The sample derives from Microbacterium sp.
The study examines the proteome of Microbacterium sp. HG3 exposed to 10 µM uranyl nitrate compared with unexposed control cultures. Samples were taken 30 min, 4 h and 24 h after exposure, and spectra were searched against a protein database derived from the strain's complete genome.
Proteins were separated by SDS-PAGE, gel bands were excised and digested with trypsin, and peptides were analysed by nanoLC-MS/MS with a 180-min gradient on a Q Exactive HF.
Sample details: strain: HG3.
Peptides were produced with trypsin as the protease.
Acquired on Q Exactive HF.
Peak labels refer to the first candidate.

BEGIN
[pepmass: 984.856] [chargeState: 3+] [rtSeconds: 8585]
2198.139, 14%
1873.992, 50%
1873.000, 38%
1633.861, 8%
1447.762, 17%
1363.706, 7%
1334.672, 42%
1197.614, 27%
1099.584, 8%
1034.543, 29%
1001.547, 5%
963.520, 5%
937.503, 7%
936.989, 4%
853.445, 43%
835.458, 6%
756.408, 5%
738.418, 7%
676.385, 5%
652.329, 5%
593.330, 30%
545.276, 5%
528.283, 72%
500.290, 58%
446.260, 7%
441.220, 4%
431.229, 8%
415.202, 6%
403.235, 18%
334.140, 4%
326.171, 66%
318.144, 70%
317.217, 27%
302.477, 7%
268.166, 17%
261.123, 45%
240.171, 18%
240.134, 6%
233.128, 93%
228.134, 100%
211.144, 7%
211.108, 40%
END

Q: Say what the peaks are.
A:
- y3 +GIK, 317.217
- y4 +E, 446.260
- y5 +F, 593.330
- y7 +EI, 835.458
- y8 +Q, 963.520
- y9 +A, 1034.543
- y10 +Y, 1197.614
- y11 +H, 1334.672
- y12 +L, 1447.762
- y14 +SV, 1633.861
- y17 +PAA, 1873.000
- y17 2+, 936.989
- y20 +PLD, 2198.139
- y20 2+, 1099.584
- b2 +VQ, 228.134
- b5 +PYG, 545.276
- b2-NH3, 211.108
- int(PAA), 240.134
- int(GPI), 268.166
- int(PYG), 318.144
- int(PLD), 326.171
- int(FEG), 334.140
- int(YGPI), 431.229
- int(PYGPI), 528.283
- y17 M+1, 1873.992

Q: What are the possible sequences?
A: VQPYGPIPLDPAASVLHYAQEIFEGIK
Certainty: confident

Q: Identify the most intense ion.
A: The peak at m/z 228.134 is the ion b2, which here means the first 2 residues (VQ), charge 1+.

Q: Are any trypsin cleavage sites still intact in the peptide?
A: It has none.

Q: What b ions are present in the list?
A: b2 and b5.

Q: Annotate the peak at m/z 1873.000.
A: The peak at m/z 1873.000 belongs to y17, i.e. the last 17 residues (PAASVLHYAQEIFEGIK), charge 1+.